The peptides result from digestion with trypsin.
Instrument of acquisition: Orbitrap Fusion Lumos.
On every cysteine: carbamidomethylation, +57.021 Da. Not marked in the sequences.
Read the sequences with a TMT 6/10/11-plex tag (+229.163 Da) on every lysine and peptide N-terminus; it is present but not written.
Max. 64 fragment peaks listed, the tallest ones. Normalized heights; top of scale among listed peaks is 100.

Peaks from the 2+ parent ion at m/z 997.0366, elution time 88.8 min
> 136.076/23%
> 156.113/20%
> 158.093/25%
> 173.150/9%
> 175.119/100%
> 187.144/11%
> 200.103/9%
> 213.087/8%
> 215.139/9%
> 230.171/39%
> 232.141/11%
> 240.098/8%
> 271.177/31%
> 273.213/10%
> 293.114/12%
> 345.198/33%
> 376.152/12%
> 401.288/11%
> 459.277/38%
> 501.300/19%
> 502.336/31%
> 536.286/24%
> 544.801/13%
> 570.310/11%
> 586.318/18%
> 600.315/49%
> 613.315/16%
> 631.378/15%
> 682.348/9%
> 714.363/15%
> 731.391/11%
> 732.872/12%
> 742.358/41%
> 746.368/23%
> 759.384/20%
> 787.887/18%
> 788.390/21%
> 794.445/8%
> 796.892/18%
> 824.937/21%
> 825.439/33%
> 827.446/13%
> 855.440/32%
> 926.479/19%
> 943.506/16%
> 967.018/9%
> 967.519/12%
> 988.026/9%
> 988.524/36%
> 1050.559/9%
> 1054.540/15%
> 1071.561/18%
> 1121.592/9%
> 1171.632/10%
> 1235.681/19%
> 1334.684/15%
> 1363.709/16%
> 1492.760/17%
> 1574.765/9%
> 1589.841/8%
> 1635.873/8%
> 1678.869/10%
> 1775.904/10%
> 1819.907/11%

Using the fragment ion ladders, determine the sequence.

The uncharged mass of the precursor at m/z 997.0366 (2+) is 1992.059 Da.

y series (read from the C-terminus; start 19.018, water plus a proton):
y1 175.119: +156.101 = R
y3 401.288: +226.169 = perhaps L/I + L/I
y4 502.336: +101.048 = T
y5 631.378: +129.042 = E
y6 794.445: +163.067 = Y
y8 1050.559: +256.114 = perhaps Q + Q
y9 1121.592: +71.033 = A
y(n) 1492.760: +371.168 = a gap (residues unknown)
Last y ion to whole peptide (MH+): 500.31 = a gap that fits D + R, after taking off the terminal +229.16 (order open)

From the N-terminus, the b series, with one proton (1.007) as its origin:
b1 345.198: +344.191 = D with the terminal +229.16
b2 501.300: +156.102 = R
b4 759.384: +258.084 = perhaps E + E
b6 943.506: +184.122 = a gap that fits A + L/I (order open)
b7 1071.561: +128.055 = Q

The complement of y 1121.592 lies 113.10 from b 759.384: L/I
The complement of y 794.445 lies 128.07 from b 1071.561: Q

Reading, N- to C-terminus: DR{258.084}LAQQYET{226.169}R (unresolved stretches are given as masses). Leu and Ile weigh the same, so both are written L.

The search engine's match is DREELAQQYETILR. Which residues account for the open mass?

Gap 258.084 -> EE (258.085)
Gap 226.169 -> IL (226.168)
Calculated mass 1992.048 Da; observed 1992.059 Da.

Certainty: 99%
Fragment ions: immonium Y 136.08; y1-NH3 158.09; y1 175.12; int. TI-CO 187.14; int. AQ 200.10; int. TI 215.14; whole tag 230.17; y2-NH3 271.18; int. YE 293.11; b1 345.20; y3 401.29; b2 501.30; y4 502.34; b7(2+) 536.29; b8(2+) 600.32; b3-NH3 613.32; y5 631.38; a4 731.39; b4-NH3 742.36; b10(2+) 746.37; b4 759.38; b11-H2O(2+) 787.89; b11-H2O(2+) M+1 788.39; y6 794.45; b11(2+) 796.89; y13(2+) 824.94; y13(2+) M+1 825.44; b5-NH3 855.44; b6-NH3 926.48; b6 943.51; p-H2O(2+) 988.03; p-NH3(2+) 988.52; y8 1050.56; b7-NH3 1054.54; b7 1071.56; y9 1121.59; y12 1492.76; b11-H2O 1574.77